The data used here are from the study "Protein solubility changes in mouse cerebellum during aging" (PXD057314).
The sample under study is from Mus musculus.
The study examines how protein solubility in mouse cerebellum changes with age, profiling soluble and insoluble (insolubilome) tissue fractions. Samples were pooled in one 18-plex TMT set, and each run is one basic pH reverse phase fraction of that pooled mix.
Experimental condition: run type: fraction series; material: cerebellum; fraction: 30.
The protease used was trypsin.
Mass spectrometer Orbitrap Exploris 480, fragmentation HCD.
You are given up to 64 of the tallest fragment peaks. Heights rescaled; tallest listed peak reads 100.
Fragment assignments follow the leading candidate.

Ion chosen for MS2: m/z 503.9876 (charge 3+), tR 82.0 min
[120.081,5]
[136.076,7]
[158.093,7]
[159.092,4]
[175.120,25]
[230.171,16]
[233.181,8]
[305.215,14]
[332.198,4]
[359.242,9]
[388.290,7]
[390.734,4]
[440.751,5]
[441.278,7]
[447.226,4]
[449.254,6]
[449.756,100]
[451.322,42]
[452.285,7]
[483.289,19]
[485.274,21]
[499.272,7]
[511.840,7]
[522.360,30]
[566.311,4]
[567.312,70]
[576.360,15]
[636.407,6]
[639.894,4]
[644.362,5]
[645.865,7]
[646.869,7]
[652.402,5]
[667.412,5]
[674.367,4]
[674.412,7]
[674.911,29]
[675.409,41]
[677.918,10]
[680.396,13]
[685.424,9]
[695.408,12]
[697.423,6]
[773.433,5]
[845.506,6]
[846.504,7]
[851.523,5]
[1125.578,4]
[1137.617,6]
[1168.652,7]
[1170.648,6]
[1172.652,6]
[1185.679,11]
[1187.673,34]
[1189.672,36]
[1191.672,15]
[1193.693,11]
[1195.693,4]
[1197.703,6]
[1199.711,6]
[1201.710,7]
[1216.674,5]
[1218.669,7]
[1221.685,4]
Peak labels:
158.09: y1-17
159.09: imm. W
175.12: y1
305.22: intact tag
359.24: y3
511.84: b3^2+
576.36: b4^2+
674.37: y5
773.43: y6
Best hit: (+304.21)-K(+304.21)VWELAR
Certainty: 0.90
Elemental formula: C58[13C]14H118N14[15N]4O16
Precursor error: +5.6 ppm
Intensity explained: 11%
Cleavages seen: 5 of 6
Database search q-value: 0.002
Taxon: Mus musculus
Observed mass: 1508.941 Da
Order taken from the database: L5-A6